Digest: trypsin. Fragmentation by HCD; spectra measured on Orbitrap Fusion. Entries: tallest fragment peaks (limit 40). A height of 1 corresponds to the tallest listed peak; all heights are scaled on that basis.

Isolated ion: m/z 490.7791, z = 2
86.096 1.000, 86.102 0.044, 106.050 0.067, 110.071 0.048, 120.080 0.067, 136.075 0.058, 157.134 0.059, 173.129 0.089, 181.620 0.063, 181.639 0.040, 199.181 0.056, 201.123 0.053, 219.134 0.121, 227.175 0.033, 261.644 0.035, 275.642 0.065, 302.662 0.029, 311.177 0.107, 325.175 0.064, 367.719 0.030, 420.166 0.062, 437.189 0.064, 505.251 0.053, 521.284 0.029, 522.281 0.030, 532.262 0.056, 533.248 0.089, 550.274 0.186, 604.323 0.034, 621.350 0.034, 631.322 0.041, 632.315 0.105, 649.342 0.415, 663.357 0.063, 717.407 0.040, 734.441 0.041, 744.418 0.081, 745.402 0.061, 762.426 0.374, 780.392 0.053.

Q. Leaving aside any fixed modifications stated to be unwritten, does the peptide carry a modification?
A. Negative.

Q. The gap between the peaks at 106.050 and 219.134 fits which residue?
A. Subtraction gives 113.084, which matches the residue mass of leucine or isoleucine (L/I) (113.084).

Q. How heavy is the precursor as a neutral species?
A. (m/z − 1.00728) × 2 = 979.544 Da.

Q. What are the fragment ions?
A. {"y1": 106.05, "y2": 219.13, "b4": 437.19, "b5": 550.27, "b5++": 275.64, "b6": 649.34, "b6++": 325.18, "b7": 762.43, "y2-H2O": 201.12, "b4-NH3": 420.17, "b5-H2O": 532.26, "b5-NH3": 533.25, "b6-NH3": 632.32, "b7-H2O": 744.42, "b7-NH3": 745.40, "a5": 522.28, "a6": 621.35, "int(LI-CO)": 199.18, "int(LI)": 227.18, "immonium L/I": 86.10, "immonium H": 110.07}

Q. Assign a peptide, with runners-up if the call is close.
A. QGHNIVLIS
Probability correct: 99%
Runners-up: nothing close

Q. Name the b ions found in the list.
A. b4, b5, b6 and b7.

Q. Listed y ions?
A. y1 and y2.

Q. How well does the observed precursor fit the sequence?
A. The calculated m/z equals 490.7798; accordingly, the error equals -1.5 ppm.